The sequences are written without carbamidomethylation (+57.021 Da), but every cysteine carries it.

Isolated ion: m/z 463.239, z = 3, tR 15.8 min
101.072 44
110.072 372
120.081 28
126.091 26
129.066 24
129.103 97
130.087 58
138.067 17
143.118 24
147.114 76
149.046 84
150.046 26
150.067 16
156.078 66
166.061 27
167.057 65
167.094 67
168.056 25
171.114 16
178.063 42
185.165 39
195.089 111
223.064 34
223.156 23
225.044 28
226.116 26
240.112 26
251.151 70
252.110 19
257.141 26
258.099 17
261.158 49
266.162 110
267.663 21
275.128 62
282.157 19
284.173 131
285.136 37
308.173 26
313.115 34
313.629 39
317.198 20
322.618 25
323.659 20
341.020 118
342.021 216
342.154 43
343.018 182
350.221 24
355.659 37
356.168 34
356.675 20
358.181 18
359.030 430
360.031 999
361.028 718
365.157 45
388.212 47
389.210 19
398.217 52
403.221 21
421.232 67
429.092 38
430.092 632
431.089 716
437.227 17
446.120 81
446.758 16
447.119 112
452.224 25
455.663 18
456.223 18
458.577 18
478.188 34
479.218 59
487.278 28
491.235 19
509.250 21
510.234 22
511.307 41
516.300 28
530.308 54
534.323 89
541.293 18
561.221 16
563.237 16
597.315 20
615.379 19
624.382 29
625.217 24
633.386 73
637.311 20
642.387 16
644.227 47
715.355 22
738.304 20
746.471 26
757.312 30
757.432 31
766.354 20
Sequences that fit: no reliable match
Neutral mass: 1386.695 Da

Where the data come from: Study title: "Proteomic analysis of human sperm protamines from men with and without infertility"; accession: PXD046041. Organism of origin: Homo sapiens. Sample conditions: material: sperm; extract: acid-extracted protamines, gel bands of protamine 1 and 2. Protein digestion was performed with trypsin. The instrument was Orbitrap Fusion Lumos.